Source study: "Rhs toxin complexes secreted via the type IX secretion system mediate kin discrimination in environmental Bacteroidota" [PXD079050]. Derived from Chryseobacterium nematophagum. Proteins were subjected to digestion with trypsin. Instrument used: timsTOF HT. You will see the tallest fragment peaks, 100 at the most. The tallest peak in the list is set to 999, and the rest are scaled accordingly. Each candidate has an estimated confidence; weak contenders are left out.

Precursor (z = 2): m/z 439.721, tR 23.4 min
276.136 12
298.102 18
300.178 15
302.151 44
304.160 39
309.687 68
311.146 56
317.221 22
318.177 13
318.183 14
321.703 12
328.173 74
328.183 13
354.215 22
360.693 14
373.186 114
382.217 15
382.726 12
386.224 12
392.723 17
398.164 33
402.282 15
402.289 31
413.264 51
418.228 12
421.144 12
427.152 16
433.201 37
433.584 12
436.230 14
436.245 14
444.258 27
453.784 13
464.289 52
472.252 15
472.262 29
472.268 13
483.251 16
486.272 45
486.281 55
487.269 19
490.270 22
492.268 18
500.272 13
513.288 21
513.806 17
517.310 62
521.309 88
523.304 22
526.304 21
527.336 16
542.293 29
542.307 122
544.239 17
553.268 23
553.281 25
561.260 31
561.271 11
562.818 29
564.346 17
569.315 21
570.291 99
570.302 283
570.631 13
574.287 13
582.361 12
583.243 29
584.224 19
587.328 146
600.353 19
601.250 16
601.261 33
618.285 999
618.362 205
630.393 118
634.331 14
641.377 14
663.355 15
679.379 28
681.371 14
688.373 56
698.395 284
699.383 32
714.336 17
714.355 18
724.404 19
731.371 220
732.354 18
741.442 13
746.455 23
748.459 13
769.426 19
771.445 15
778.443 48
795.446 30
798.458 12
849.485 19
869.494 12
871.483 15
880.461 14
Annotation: {"304.16": "y2", "433.20": "y3", "561.26": "y4", "618.29": "y5", "731.37": "y6", "318.18": "b3", "544.24": "y4-NH3", "601.26": "y5-NH3", "714.34": "y6-NH3"}
Best match: FLGQEER
Match confidence: 98%
Also possible: none close
Modifications: none
Formula: C38H59N11O13
Monoisotopic mass: 877.4294 Da
Protein: Type IX secretion system protein PorV domain-containing protein (D1631_08170, A0A3M7LDE2)
Taxon: Chryseobacterium nematophagum
Order taken from the database: E6-R7
Apparently also in the isolation window: GNRLEKPGFAVK (3+, m/z 439.25): b3 328.17, y4 464.29, y5 521.31, b5 570.30, y6 618.36, b6 698.40, y7 746.46, b7 795.45